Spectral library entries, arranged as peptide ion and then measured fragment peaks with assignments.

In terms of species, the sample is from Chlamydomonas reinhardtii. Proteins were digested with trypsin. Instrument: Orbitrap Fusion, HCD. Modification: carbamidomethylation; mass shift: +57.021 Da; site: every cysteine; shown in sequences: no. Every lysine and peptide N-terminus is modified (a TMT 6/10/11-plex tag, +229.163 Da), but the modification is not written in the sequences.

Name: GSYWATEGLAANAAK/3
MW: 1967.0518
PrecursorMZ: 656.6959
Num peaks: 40
136.076 31 immonium Y
149.851 25
173.475 19
230.171 51 intact tag
353.182 35
376.276 89 y1
447.313 75 y2
466.271 19
504.337 42
518.351 39 y3
519.295 56
528.304 21 y9-H2O^2
537.285 19 b3
541.261 26
546.347 100
570.421 22
581.356 45
615.370 32 y4-NH3
632.397 50 y4
633.383 66
637.418 21
663.372 27
671.393 26
686.401 29 y5-NH3
686.951 34
703.432 33 y5
737.442 42
743.492 33
746.463 19
757.440 28 y6-NH3
774.475 24 y6
794.404 40 b5
807.427 21
814.498 19
834.453 32
895.447 19 b6
916.571 70
1019.499 25
1034.573 47
1081.517 88 b8
Conf.: 0.90

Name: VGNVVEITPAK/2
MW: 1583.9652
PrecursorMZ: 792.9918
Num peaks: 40
173.149 6
173.470 11
230.171 51 intact tag
301.244 20 a1
329.239 29 b1
376.276 29 y1
386.261 12 b2
472.311 5 a3
500.304 29 b3
501.296 6
544.367 100 y3
571.378 28 a4
599.373 44 b4
601.390 6
645.415 58 y4
670.447 6 a5
698.441 38 b5
758.500 31 y5
770.981 19
783.988 20 parent-H2O^2
784.482 37 parent-NH3^2
799.484 7 a6
827.485 72 b6
869.542 6
887.542 41 y6
912.583 5
940.570 52 b7
986.612 43 y7
996.604 5
997.602 13
1023.608 5 b8-H2O
1041.618 60 b8
1085.684 11 y8
1199.716 6 y9
1209.718 8 b10
1256.749 27 y10
1355.812 10
1412.826 4
1427.843 20
1430.857 53
Conf.: 0.99